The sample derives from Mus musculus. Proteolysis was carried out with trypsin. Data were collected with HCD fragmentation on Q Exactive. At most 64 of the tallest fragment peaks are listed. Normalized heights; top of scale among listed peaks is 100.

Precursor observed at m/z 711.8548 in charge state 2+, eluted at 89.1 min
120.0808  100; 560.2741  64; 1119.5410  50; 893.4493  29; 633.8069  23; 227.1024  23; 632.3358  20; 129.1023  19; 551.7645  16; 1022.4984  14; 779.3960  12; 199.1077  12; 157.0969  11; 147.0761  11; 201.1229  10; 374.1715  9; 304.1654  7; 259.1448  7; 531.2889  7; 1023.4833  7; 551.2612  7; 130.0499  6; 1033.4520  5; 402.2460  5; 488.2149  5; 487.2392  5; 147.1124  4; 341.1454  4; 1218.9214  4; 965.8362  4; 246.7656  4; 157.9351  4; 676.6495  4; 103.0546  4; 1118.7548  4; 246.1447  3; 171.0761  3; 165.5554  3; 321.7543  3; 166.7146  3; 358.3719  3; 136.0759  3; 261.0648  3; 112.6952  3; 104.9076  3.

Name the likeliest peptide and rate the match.
GVFPENFTERVQ - very strong

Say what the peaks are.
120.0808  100 F immonium; 560.2741  64 y(9)++; 1119.5410  50 y(9)+; 893.4493  29 y(7)+; 633.8069  23 y(10)++; 227.1024  23 int. PE; 632.3358  20 y(5)+; 129.1023  19 a(2)+; 551.7645  16 y(9)-NH3++; 1022.4984  14 y(8)+; 779.3960  12 n/a; 199.1077  12 int. PE-CO; 157.0969  11 b(2)+; 147.0761  11 y(1)+; 201.1229  10 n/a; 374.1715  9 int. FPE; 304.1654  7 b(3)+; 259.1448  7 n/a; 531.2889  7 y(4)+; 1023.4833  7 n/a; 551.2612  7 n/a; 130.0499  6 y(1)-NH3+; 1033.4520  5 n/a; 402.2460  5 y(3)+; 488.2149  5 int. FPEN; 487.2392  5 n/a; 147.1124  4 n/a; 341.1454  4 int. PEN; 1218.9214  4 n/a; 965.8362  4 n/a; 246.7656  4 n/a; 157.9351  4 n/a; 676.6495  4 n/a; 103.0546  4 n/a; 1118.7548  4 n/a; 246.1447  3 y(2)+; 171.0761  3 n/a; 165.5554  3 n/a; 321.7543  3 n/a; 166.7146  3 n/a; 358.3719  3 n/a; 136.0759  3 n/a; 261.0648  3 n/a; 112.6952  3 n/a; 104.9076  3 n/a.

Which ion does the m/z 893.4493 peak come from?
Peak at m/z 893.4493, assigned y(7)+: the last 7 residues (NFTERVQ), charge 1+.

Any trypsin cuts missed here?
Uncut after R10; total 1.